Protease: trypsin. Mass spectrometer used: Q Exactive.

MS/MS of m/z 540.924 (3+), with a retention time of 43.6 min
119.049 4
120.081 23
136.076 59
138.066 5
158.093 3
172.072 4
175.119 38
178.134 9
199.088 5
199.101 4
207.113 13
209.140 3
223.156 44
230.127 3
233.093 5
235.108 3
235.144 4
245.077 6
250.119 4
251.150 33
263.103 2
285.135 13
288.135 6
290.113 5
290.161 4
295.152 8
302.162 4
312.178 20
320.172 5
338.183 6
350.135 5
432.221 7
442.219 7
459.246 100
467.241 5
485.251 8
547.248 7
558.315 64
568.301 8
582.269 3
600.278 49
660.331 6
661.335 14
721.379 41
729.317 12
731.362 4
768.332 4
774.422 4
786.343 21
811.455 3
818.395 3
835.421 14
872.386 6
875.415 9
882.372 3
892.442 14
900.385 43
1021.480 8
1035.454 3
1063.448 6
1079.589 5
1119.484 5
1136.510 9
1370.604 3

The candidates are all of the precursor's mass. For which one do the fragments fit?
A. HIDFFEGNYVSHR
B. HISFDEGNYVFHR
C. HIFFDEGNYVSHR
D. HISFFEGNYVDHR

Best fit: B
How many b and y ions match? 5 for A, 19 for B, 5 for C and 8 for D.

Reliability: 99%
Interpreted peaks: 120.081 = Imm-F, 136.076 = Imm-Y, 158.093 = y1-NH3, 172.072 = int(GN), 175.119 = y1, 207.113 = int(SF-CO), 223.156 = a2, 230.127 = y3^2, 235.108 = int(SF), 245.077 = int(DE), 251.150 = b2, 263.103 = int(FD), 285.135 = int(FH), 295.152 = y2-NH3, 312.178 = y2, 320.172 = b3-H2O, 338.183 = b3, 350.135 = int(SFD), 442.219 = y3-NH3, 459.246 = y3, 467.241 = b4-H2O, 485.251 = b4, 558.315 = y4, 582.269 = b5-H2O, 600.278 = b5, 721.379 = y5, 729.317 = b6, 768.332 = b7-H2O, 786.343 = b7, 818.395 = y6-NH3, 835.421 = y6, 872.386 = a8, 875.415 = y7-NH3, 882.372 = b8-H2O, 892.442 = y7, 900.385 = b8, 1021.480 = y8, 1035.454 = a9, 1063.448 = b9, 1119.484 = y9-NH3, 1136.510 = y9, 1370.604 = y11